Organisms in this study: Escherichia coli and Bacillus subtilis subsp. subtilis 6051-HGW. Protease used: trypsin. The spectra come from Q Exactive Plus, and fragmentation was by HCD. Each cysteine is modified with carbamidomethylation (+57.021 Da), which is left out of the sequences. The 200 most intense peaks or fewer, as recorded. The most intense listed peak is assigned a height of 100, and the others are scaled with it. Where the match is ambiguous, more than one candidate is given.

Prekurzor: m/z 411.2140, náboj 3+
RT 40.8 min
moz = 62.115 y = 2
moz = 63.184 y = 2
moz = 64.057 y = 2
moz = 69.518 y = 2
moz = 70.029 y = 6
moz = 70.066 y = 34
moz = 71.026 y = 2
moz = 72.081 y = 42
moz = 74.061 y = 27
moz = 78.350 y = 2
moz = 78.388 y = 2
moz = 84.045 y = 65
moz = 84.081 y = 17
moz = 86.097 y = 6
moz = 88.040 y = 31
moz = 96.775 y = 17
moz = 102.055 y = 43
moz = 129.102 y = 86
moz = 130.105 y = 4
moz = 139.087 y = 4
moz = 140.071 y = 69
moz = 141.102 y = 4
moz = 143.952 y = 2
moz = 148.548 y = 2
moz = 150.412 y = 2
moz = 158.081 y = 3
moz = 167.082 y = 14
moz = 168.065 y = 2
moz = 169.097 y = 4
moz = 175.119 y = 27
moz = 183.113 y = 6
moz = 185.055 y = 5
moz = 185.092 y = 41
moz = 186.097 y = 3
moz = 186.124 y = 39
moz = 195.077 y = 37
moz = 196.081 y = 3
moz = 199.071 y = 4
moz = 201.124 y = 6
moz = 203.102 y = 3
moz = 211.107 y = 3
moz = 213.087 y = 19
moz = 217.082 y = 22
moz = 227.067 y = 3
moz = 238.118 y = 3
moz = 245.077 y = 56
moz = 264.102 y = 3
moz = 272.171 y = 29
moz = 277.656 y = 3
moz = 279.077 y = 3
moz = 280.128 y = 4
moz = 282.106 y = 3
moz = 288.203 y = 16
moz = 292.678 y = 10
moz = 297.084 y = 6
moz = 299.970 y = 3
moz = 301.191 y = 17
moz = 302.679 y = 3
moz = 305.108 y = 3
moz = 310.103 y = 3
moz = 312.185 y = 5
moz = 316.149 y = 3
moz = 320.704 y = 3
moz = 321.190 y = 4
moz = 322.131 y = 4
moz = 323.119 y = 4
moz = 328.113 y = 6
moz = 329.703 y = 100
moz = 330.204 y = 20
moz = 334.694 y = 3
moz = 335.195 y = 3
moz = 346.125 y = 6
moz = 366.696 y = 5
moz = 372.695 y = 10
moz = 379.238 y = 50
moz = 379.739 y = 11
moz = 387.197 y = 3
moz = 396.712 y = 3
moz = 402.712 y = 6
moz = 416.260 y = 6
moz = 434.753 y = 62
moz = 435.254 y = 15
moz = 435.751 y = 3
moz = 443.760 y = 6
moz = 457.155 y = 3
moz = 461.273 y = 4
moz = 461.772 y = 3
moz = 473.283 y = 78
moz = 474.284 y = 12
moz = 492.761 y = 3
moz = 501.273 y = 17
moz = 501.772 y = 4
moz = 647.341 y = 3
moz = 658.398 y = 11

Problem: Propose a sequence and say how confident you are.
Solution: ETDEVGKGQIR [near certain]

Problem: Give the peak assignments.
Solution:
ion	m/z
y1	175.119
y2	288.203
y3	416.260
y4	473.283
y5(2+)	301.191
y6	658.398
y6(2+)	329.703
y7(2+)	379.238
y8(2+)	443.760
y9(2+)	501.273
b3	346.125
y5-NH3(2+)	292.678
y6-NH3(2+)	321.190
y8-H2O(2+)	434.753
y9-NH3(2+)	492.761
b2-H2O	213.087
b3-H2O	328.113
b4-H2O	457.155
a1	102.055
a2	203.102
int GK	186.124
int TD-H2O	199.071
int TD	217.082
int DE-H2O	227.067
int DE	245.077
immonium V	72.081
immonium T	74.061
immonium E-H2O	84.045
immonium K-NH3	84.081
immonium L/I	86.097
immonium D	88.040
y6(2+)+i	330.204
y7(2+)+i	379.739
y8-H2O(2+)+i	435.254
y8-H2O(2+)+2i	435.751
y4+i	474.284
y9(2+)+i	501.772

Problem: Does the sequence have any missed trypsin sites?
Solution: No cut occurred after K7, so the count is 1.

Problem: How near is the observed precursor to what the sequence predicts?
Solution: A theoretical m/z of 411.2141 puts the error at -0.2 ppm.

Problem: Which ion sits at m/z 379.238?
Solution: Peak m/z 379.238 -> y7(2+): the last 7 residues (VGKGQIR), charge 2+.